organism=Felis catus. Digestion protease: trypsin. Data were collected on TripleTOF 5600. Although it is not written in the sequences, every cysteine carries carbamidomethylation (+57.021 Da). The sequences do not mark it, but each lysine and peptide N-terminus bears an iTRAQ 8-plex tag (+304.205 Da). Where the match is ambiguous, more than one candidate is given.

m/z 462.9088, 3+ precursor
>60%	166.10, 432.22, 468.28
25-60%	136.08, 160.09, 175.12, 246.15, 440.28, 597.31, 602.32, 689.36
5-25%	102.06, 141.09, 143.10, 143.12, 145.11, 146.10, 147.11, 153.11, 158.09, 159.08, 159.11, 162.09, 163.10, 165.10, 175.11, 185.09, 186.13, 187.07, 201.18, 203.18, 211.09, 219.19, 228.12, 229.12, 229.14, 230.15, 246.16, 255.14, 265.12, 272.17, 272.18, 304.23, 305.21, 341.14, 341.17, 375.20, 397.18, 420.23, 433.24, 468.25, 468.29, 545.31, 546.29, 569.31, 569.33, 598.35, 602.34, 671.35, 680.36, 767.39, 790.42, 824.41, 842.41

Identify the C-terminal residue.
R (arginine).

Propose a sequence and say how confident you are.
YETSGIGEAR (0.99)

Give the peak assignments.
175.12 y1
246.15 y2
375.20 y3
432.22 y4
545.31 y5
602.32 y6
689.36 y7
790.42 y8
468.28 b1
597.31 b2
842.41 b5
158.09 y1-NH3
671.35 y7-H2O
680.36 b3-H2O
767.39 b4-H2O
824.41 b5-H2O
440.28 a1
569.33 a2
159.08 internal-GE-CO
187.07 internal-GE
136.08 imm Y
305.21 cleaved tag

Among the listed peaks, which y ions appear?
y1, y2, y3, y4, y5, y6, y7 and y8.